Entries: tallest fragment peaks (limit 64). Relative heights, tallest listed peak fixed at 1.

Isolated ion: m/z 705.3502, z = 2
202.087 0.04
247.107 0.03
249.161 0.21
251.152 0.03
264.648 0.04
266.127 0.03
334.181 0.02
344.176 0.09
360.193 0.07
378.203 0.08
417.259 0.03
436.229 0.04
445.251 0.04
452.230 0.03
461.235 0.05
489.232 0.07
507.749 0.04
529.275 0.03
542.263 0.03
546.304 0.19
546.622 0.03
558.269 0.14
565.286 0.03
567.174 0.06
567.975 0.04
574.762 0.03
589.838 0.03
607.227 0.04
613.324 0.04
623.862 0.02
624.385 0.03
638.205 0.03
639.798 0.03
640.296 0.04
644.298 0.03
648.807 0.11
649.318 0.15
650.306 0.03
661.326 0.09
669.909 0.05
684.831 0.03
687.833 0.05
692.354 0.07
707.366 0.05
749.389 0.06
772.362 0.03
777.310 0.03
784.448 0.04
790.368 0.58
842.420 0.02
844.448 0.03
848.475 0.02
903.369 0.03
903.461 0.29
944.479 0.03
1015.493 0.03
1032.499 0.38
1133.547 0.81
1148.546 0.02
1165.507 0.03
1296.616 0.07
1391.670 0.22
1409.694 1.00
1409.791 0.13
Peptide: LYTEIEDEKNR [99%]
Precursor error: +1.7 ppm
Explained intensity: 69%
Backbone bonds with an ion: 8 of 10
Residues whose order the peaks leave open: K9-R11
Assigned peaks:
1409.69,prec
1133.55,y(9)
790.37,y(6)
1032.50,y(8)
903.46,y(7)
249.16,a(2)
546.30,y(4)
558.27,y(9)-H2O²⁺
648.81,y(10)²⁺
661.33,y(5)
378.20,b(3)
489.23,b(4)-H2O
1296.62,y(10)
360.19,b(3)-H2O
507.75,y(8)-H2O²⁺
640.30,y(10)-NH3²⁺
772.36,y(6)-H2O
417.26,y(3)
452.23,y(7)²⁺
639.80,y(10)-H2O²⁺
529.28,y(4)-NH3
644.30,y(5)-NH3

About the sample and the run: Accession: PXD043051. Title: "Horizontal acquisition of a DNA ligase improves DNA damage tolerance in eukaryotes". This one is from Adineta vaga. Sample details: material: whole animal soluble protein extract. Protein digestion was performed with trypsin. The instrument in this experiment was timsTOF Pro.